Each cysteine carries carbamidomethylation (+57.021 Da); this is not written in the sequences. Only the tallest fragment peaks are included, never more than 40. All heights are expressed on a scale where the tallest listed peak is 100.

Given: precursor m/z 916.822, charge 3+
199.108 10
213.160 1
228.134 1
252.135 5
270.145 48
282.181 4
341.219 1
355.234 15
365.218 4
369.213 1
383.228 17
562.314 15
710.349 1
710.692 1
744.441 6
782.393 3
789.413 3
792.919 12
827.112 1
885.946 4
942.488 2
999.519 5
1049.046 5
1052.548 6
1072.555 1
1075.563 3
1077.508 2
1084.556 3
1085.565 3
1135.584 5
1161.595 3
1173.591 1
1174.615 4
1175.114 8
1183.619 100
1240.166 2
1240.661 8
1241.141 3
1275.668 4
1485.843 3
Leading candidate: TPAIPTAVNLADSRTPAAAAAMNLASPR
How sure: fairly confident
PTMs: none
Elemental formula: C117H198N36O38S
Calculated mass: 2747.4388 Da
Intensity explained: 82%
Bond coverage: 11 of 27
Source protein: Serine/arginine repetitive matrix protein 2 (SRRM2, Q9UQ35)
Matched peaks:
1183.62	y24++
270.15	b3
383.23	b4
355.23	a4
792.92	y16++
199.11	b2
1240.66	y13
1175.11	y24-NH3++
252.14	b3-H2O
999.52	y20++
1049.05	y21++
1275.67	y26++
365.22	b4-H2O
282.18	internal PAI
1174.62	y24-H2O++
885.95	y18++
1084.56	y22++
1075.56	y22-H2O++
1240.17	y25++
942.49	y19++
228.13	internal NL
827.11	y25+++
369.21	internal PTAV
1072.56	y11

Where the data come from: The biological material was derived from Homo sapiens. Recorded for this sample: strain: U2OS; treatment: hydroxyurea; time: 2 h; extract: His10-SUMO-2 conjugate purification (denaturing). The peptides come from proteins digested with trypsin. The fragments were produced by HCD.